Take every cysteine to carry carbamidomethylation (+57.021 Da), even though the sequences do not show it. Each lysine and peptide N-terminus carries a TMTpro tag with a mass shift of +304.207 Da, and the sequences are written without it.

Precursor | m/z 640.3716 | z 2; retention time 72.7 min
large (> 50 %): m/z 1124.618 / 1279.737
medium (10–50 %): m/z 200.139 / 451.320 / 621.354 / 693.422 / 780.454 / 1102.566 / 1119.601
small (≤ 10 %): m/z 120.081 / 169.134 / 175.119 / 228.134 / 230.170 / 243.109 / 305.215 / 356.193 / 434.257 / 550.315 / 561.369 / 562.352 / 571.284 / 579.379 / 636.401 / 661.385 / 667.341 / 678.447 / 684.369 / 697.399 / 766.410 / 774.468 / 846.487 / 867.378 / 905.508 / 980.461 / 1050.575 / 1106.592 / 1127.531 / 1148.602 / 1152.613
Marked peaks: 175.119 y1, 846.487 y7, 434.257 b1, 661.385 b3, 774.468 b4, 905.508 b5, 1279.737 p, 305.215 intact tag
Sequence: EVQLMLSR
Probability correct: 0.90
Close rivals: n/a
Modifications: only the fixed ones
Formula: C49[13C]7H99N13[15N]2O16S
Theoretical neutral mass: 1278.7290 Da
Precursor mass error: -0.3 ppm
Explained intensity: 31%
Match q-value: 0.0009
Source protein: Phosphatidylinositol transfer protein, membrane-associated 2 (Pitpnm2, A0A8I6AUE0)
Organism: Rattus norvegicus
Looks chimeric with: GSTAPVGGGSFPNITPR/3 at m/z 640.35, with 550.315 b3, 621.354 b4, 697.399 y6, 1102.566 y11

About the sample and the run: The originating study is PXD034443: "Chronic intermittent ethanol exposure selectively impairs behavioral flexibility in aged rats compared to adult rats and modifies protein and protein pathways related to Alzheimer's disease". Origin (species): Rattus norvegicus. Recorded for this sample: material: hippocampus; time: young adult (8 weeks old at start); tmt mix: ethanol gavage and water gavage rats; fraction: 4. Proteolysis was carried out with trypsin. Measured on Q Exactive HF.